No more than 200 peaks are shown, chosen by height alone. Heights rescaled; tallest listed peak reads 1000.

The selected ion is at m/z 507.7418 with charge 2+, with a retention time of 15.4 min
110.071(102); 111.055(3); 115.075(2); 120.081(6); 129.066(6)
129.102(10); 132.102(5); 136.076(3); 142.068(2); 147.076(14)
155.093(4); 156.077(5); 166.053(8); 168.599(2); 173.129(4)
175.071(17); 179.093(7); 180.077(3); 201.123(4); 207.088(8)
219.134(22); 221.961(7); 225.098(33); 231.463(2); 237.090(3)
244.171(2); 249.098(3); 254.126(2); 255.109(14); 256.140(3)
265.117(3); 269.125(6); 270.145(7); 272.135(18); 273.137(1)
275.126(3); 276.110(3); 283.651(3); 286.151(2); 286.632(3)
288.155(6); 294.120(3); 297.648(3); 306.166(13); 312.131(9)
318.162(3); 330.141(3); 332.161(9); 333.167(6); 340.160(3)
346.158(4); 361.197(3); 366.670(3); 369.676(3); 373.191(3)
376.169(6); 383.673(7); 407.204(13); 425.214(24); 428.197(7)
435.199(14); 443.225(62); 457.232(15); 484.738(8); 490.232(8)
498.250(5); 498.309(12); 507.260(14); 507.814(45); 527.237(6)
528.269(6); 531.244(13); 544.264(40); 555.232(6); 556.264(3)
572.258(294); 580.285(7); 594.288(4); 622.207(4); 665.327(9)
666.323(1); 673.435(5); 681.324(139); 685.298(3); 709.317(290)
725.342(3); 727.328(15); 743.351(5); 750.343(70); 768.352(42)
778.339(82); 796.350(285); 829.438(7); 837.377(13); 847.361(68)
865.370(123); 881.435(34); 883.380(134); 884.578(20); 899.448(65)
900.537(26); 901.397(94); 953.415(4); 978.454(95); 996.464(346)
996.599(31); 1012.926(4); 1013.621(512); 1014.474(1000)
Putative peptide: DRYHHSSL 99%
Share of listed intensity explained: 63%
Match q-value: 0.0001
Measured neutral mass: 1013.469 Da
Order not fixed by the main ion series: none
Fragment ions: 110.071 is Imm-H | 132.102 is y1 | 136.076 is Imm-Y | 201.123 is y2-H2O | 219.134 is y2 | 254.126 is b2-H2O | 255.109 is b2-NH3 | 272.135 is b2 | 273.137 is b2+i | 286.632 is b4^2 | 288.155 is y3-H2O | 294.120 is int(HSS-H2O) | 306.166 is y3 | 312.131 is int(HSS) | 346.158 is b5-H2O^2 | 407.204 is a3 | 425.214 is y4-H2O | 435.199 is b3 | 443.225 is y4 | 457.232 is int(RYH) | 544.264 is a4 | 555.232 is b4-NH3 | 572.258 is b4 | 580.285 is y5 | 594.288 is int(RYHH) | 681.324 is a5 | 709.317 is b5 | 725.342 is y6-H2O | 743.351 is y6 | 768.352 is a6 | 778.339 is b6-H2O | 796.350 is b6 | 865.370 is b7-H2O | 881.435 is y7-H2O | 883.380 is b7 | 899.448 is y7 | 1014.474 is prec

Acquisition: The sample comes from Homo sapiens. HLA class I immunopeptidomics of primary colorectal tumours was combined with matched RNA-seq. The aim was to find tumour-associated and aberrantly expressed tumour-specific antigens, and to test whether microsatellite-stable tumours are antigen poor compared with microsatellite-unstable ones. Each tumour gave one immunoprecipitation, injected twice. Sample conditions: material: primary tumor tissue (colon); clinical group: colorectal adenocarcinoma; extract: HLA class I peptides (W6/32 immunoprecipitation). The peptides under study were measured in the absence of a protease digestion step. Instrument used: Orbitrap Ascend.